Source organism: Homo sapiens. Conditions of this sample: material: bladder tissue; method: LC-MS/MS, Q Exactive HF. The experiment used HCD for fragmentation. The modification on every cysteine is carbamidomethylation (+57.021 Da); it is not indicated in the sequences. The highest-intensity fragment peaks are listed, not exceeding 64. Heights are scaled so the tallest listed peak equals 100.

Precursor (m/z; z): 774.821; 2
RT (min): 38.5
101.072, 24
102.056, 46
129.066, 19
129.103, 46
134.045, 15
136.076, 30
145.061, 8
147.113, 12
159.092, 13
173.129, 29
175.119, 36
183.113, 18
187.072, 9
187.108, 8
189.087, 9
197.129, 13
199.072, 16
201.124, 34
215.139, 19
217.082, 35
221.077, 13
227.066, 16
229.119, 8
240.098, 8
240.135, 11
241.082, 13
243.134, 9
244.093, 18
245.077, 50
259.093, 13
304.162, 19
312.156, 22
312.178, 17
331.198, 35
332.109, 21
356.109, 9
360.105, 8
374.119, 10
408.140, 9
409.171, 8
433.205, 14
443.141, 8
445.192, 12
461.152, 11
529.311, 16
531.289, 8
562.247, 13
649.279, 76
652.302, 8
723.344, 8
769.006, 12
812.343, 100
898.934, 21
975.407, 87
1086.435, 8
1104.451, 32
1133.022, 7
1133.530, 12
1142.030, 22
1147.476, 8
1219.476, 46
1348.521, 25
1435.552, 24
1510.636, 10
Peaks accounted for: y1+ +R (175.119) | y2+ +E (304.162) | y3+ +E (433.205) | y4+ +E (562.247) | y5+ +S (649.279) | y6+ +Y (812.343) | y7+ +Y (975.407) | y8+ +E (1104.451) | y9+ +D (1219.476) | y10+ +E (1348.521) | y11+ +S (1435.552) | b2+ +LS (201.124) | b4+ +ED (445.192) | y8-H2O+ (1086.435) | b2-H2O+ (183.113) | b3-H2O+ (312.156) | a2+ (173.129) | int. SE-CO (189.087) | int. SE-H2O (199.072) | int. SE (217.082) | int. ED-H2O (227.066) | int. EE-H2O (241.082) | int. ED (245.077) | int. EE (259.093) | int. SED (332.109) | int. EDE-H2O (356.109) | int. EDE (374.119) | int. DEY (408.140) | int. SEDE (461.152) | imm. E (102.056) | imm. Y (136.076)
Proposed sequence: LSEDEYYSEEER - high
Modifications: none
Chemical formula: C65H93N15O29
Calculated monoisotopic mass: 1547.6264 Da
Intensity explained: 66%
Residues the ladder does not order: none